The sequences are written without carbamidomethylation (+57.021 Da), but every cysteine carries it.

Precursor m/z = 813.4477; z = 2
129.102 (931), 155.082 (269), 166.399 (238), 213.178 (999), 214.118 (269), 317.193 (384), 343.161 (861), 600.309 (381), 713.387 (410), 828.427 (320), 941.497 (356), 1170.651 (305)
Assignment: AAAEITKLDLPADAAR [near certain]
Chemical formula: C70H120N20O24
Calculated mass: 1624.8784 Da
Mass error: +1.5 ppm
Bond coverage: 8 of 15
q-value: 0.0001
Neutral mass: 1624.881 Da
Annotation:
214.118	b3
317.193	y3
343.161	b4
600.309	y6
713.387	y7
828.427	y8
941.497	y9
1170.651	y11

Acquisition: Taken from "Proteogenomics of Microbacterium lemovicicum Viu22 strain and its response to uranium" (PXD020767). This one is from Microbacterium sp. LEw-1055. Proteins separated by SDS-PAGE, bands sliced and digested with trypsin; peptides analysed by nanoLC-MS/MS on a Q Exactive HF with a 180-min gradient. Recorded for this sample: strain: Viu22. The enzyme used for digestion was trypsin. Acquisition instrument: Q Exactive HF.